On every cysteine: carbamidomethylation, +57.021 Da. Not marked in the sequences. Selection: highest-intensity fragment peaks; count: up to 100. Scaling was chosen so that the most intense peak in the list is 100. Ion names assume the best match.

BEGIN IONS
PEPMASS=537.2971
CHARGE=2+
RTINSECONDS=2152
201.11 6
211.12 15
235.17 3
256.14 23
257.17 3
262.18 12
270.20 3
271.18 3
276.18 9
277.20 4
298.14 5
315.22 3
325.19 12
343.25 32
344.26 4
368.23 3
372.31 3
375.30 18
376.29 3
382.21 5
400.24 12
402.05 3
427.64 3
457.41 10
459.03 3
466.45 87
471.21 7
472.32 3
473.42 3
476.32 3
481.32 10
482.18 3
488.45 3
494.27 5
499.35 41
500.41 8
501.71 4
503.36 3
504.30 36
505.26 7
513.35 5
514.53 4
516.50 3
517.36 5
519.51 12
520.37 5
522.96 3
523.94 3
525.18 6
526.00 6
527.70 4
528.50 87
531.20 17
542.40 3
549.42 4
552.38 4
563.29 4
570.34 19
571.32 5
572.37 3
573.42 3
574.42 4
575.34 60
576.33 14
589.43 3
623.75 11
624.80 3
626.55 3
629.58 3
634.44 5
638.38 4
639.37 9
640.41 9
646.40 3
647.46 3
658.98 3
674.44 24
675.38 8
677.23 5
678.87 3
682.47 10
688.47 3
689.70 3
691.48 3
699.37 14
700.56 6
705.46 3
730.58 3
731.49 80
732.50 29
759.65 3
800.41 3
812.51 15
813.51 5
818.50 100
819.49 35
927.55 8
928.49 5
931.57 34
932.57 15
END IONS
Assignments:
256.14  b3
262.18  y2
315.22  a4
325.19  b4-H2O
343.25  b4
375.30  y3
376.29  y3 isotope
382.21  b5-H2O
400.24  b5
457.41  y9-H2O++
466.45  y9++
481.32  b6-H2O
482.18  b6-H2O isotope
499.35  b6
500.41  b6 isotope
504.30  y4
505.26  y4 isotope
528.50  prec-H2O++
552.38  b7-H2O
570.34  b7
571.32  b7 isotope
575.34  y5
576.33  y5 isotope
674.44  y6
675.38  y6 isotope
699.37  b8
700.56  b8 isotope
731.49  y7
732.50  y7 isotope
812.51  b9
813.51  b9 isotope
818.50  y8
819.49  y8 isotope
927.55  b10
928.49  b10 isotope
931.57  y9
932.57  y9 isotope
Proposed peptides:
1. AALSGVAELDK (confidence 0.99)
Modified residues: none | Theoretical neutral mass: 1072.5764 Da | Mass error: +3.0 ppm | Bonds covered: 9 of 10 | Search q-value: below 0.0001 | Order taken from the database: none

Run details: Sampled organism(s): Cutibacterium granulosum DSM 20700. Digest: trypsin. Instrument: Orbitrap Fusion Lumos, CID. Low-resolution MS/MS; allow 0.5 m/z on fragment masses.